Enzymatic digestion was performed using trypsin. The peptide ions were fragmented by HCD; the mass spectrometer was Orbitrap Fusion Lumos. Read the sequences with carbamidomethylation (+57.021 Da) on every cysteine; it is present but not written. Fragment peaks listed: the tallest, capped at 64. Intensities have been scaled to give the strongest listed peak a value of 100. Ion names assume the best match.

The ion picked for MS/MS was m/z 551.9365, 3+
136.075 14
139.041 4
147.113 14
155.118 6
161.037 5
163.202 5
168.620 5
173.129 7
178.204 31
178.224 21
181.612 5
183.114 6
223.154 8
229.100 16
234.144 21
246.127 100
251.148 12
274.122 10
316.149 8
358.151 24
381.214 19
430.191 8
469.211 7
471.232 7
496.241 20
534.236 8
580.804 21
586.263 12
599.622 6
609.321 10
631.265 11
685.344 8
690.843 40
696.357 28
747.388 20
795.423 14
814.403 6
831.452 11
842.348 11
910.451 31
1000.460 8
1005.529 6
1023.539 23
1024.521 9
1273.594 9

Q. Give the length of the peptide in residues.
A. A total of 14 residues.

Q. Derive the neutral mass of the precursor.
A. From (m/z − 1.00728) × 3 we get 1652.788 Da.

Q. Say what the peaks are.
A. {"136.075": "immonium Y", "147.113": "y1", "223.154": "int. HL-CO", "234.144": "y2", "246.127": "a2", "251.148": "int. HL", "274.122": "b2", "316.149": "int. SLD", "358.151": "int. GYH", "381.214": "y3", "430.191": "b7++", "471.232": "int. LGYH", "496.241": "y4", "580.804": "y10++", "609.321": "y5", "631.265": "b5", "690.843": "y12++", "696.357": "y6", "747.388": "y13++", "795.423": "y7", "910.451": "y8", "1005.529": "y9-H2O", "1023.539": "y9", "1273.594": "b11"}

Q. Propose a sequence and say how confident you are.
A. CLGYHLDVSLDFSK (prob. 0.99)